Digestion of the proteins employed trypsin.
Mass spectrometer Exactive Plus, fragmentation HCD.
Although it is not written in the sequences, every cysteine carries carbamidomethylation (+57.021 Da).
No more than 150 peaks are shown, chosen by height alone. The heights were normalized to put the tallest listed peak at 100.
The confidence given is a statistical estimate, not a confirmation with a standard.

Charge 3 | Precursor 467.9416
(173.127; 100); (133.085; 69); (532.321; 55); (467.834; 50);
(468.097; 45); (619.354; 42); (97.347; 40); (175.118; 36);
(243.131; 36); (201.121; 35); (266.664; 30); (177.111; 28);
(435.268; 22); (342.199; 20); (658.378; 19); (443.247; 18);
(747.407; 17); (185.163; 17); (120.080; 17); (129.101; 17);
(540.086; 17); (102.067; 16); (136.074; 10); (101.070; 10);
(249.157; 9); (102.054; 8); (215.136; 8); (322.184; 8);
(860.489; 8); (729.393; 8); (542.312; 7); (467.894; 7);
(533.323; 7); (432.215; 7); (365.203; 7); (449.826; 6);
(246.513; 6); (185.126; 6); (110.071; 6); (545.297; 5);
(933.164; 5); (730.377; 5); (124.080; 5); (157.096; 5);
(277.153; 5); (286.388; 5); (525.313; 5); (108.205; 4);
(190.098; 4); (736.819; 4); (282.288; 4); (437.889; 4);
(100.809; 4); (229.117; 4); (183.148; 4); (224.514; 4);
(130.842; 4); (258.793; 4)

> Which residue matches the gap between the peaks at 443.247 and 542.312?
It works out to 99.065, which fits valine (V) (residue mass 99.068).

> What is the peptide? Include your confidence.
SLLEVLQSPLFR
Posterior probability: 99%
Other contenders: none

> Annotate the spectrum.
immonium Q (101.07) | immonium E (102.05) | immonium F (120.08) | a2+ (173.13) | y1+ (175.12) | b2+ (201.12) | int. LE-CO (215.14) | int. EV (229.12) | int. LE (243.13) | y4++ (266.66) | y2+ (322.18) | int. LEV (342.20) | y6-H2O++ (365.20) | y3+ (435.27) | b4+ (443.25) | y4+ (532.32) | y4+ 13C (533.32) | b5+ (542.31) | y5+ (619.35) | y6-H2O+ (729.39) | y6-NH3+ (730.38) | y6+ (747.41) | y7+ (860.49)

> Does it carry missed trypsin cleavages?
No.

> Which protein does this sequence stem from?
Radical SAM (Moth_0231, Q2RLX3), residues 385 to 396; the same sequence is also encoded elsewhere (other genes: 2).